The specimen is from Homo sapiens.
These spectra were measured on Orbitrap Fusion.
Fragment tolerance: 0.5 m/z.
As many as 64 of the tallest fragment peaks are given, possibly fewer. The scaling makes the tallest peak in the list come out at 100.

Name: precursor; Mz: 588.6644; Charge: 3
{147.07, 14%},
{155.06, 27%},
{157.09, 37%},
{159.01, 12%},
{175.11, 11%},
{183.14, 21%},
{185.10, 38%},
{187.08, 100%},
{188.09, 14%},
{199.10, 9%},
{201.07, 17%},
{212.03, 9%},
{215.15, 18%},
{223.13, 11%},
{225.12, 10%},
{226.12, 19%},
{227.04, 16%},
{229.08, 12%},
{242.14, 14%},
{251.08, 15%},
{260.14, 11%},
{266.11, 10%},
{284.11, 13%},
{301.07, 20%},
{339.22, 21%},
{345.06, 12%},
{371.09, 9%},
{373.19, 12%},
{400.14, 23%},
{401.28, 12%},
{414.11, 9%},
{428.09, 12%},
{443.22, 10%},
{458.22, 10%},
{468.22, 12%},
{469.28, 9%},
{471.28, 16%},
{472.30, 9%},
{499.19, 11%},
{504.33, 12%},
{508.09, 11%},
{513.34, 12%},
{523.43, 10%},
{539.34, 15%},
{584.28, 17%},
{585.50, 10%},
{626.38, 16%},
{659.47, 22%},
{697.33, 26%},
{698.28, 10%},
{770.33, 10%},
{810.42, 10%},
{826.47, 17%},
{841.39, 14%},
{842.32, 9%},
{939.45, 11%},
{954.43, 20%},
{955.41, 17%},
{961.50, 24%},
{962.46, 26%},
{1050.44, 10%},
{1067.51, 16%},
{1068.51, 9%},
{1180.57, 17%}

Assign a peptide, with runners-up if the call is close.
IAVYHLQELASAELAK(+8) (confidence 0.99)

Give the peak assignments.
155.06: y1
226.12: y2
339.22: y3
468.22: y4
539.34: y5
626.38: y6
810.42: y8
939.45: y9
1180.57: y11
659.47: y12^2+
185.10: b2
284.11: b3
584.28: b5
954.43: b8
770.33: b14^2+
266.11: b3-H2O
157.09: a2
697.33: y7 or b6
1067.51: y10 or b9

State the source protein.
Zinc finger protein 512 (ZNF512, Q96ME7), residues 345 to 360.